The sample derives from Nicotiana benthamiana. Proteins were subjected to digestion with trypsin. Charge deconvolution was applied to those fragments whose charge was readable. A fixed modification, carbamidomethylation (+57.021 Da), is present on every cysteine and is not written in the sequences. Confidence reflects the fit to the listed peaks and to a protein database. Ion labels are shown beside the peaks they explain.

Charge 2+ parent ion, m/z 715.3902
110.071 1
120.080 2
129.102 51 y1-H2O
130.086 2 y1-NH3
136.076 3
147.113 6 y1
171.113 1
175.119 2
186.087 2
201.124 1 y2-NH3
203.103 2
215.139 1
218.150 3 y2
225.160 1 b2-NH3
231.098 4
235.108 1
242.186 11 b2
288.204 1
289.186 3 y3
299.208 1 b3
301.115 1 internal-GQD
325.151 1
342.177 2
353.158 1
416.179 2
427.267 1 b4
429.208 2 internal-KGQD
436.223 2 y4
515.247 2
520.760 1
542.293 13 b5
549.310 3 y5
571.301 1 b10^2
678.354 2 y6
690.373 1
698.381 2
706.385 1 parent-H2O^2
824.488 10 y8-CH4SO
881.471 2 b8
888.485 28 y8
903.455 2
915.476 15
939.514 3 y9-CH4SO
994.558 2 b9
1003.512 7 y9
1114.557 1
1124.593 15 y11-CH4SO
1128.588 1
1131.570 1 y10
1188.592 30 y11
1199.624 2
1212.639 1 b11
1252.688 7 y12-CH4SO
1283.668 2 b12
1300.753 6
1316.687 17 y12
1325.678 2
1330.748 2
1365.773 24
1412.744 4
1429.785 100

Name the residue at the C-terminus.
Residue: lysine (K).

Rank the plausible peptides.
LKGQDPLELM[Oxidation]AAK
Posterior probability: 0.99

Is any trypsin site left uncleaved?
The sequence shows 1: after K2.

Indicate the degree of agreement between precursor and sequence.
The expected m/z is 715.3896, making the error +0.8 ppm.

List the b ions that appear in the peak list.
b2, b3, b4, b5, b8, b9, b10, b11 and b12.